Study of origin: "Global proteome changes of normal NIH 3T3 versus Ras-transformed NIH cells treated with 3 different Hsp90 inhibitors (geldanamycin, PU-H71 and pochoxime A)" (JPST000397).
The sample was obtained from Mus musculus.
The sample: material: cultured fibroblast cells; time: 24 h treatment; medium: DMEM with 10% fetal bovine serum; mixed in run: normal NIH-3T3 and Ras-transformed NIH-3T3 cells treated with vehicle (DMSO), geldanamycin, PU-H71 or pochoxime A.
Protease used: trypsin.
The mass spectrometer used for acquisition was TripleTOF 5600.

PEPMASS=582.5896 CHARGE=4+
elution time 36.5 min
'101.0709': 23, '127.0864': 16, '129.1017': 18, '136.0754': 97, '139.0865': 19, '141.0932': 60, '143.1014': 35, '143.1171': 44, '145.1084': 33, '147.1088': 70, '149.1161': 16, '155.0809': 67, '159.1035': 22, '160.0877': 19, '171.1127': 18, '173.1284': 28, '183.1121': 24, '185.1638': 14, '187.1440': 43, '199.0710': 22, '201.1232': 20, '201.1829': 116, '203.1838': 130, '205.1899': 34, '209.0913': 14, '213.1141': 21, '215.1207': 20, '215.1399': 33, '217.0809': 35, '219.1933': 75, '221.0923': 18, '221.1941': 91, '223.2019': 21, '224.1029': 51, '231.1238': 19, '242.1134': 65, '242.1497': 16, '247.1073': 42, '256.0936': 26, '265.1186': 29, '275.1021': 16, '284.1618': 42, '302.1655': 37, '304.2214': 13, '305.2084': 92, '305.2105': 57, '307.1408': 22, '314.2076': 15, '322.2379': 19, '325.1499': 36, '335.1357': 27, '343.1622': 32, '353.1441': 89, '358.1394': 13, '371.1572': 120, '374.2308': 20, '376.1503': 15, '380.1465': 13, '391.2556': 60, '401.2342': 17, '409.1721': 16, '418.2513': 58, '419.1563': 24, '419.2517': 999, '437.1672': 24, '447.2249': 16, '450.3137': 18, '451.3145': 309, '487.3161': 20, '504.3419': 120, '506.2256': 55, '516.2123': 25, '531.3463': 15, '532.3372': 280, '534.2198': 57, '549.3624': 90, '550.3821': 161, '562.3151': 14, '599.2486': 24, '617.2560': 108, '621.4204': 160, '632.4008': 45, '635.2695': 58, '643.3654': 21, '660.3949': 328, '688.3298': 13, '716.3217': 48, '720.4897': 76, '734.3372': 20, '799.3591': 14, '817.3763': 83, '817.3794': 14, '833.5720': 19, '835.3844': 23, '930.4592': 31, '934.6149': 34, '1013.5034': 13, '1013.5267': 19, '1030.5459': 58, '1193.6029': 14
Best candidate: [iTRAQ8plex]-NLQPGSEYTVTLVAVK[iTRAQ8plex]
Reliability: very high
PTMs: an iTRAQ 8-plex tag on the N-terminus and an iTRAQ 8-plex tag on K16 | Monoisotopic mass: 2326.3358 Da | Precursor mass error: -2.8 ppm | Share of listed intensity explained: 62% | Bond coverage: 11 of 15 | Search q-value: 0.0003 | Protein match: Fibronectin (Fn1, P11276) | Position in protein: 1054-1069 | Protein's organism: Mus musculus
Annotation:
101.0709	Imm-Q
127.0864	internal-PG-CO
136.0754	Imm-Y
143.1171	internal-VA-CO
155.0809	internal-PG
171.1127	internal-VA
173.1284	internal-TV-CO
183.1121	internal-TV-H2O
187.1440	internal-TL-CO
199.0710	internal-SE-H2O
201.1232	internal-TV
215.1399	internal-TL
217.0809	internal-SE
224.1029	internal-PGS-H2O
242.1134	internal-PGS
242.1497	internal-LQ
247.1073	internal-YT-H2O
265.1186	internal-YT
305.2105	cleaved tag
314.2076	internal-VTL
371.1572	internal-PGSE
391.2556	a1+
419.2517	b1+
437.1672	internal-GSEY
451.3145	y1+
504.3419	a2+
532.3372	b2+
534.2198	internal-PGSEY
550.3821	y2+
621.4204	y3+
632.4008	a3+
643.3654	b3-NH3+
660.3949	b3+
720.4897	y4+
833.5720	y5+
934.6149	y6+
1013.5267	b7-NH3+
1030.5459	b7+
1193.6029	b8+